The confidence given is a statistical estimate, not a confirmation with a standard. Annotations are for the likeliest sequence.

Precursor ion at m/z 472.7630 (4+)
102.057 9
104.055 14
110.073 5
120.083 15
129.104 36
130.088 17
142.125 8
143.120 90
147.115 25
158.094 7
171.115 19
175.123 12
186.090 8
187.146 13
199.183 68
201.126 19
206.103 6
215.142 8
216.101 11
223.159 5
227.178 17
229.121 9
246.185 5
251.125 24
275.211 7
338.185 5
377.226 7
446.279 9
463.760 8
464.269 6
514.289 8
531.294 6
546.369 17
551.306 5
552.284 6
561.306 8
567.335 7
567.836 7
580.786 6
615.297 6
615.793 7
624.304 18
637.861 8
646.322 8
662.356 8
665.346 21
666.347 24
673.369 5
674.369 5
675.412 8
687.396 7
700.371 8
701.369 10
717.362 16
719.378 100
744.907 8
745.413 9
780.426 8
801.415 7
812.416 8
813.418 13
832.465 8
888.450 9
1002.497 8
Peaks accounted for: [(102.057, "immonium E"), (129.104, "y1-H2O"), (130.088, "y1-NH3"), (147.115, "y1"), (187.146, "a2"), (215.142, "b2"), (275.211, "y2"), (546.369, "y5"), (637.861, "y12(2+)"), (675.412, "y6"), (687.396, "y13(2+)"), (744.907, "y14(2+)"), (745.413, "y14(2+) M+1"), (780.426, "y15(2+)")]
Top candidate: LTNADVGKDADLESAIKK (prob. 90%)
Calculated mass: 1886.9949 Da | From protein: Cysteine--tRNA ligase (cysS, A0A9Q3SWX1) | Order not shown by the fragments: L1-T2, G7-L12, S14-I16
Probable second peptide in the scan: GISGTNSTWHMVK (3+, m/z 473.24): b2 171.115, y2 246.185, y3 377.226, y4 514.289, y5 700.371, y6 801.415, y7 888.450, y8 1002.497

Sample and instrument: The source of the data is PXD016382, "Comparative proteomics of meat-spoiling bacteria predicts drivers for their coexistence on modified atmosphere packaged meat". Recorded for this sample: material: bacterial cells; medium: meat simulation medium; time: exponential growth phase. The protease here was trypsin. Instrument and fragmentation method: Q Exactive HF-X, HCD.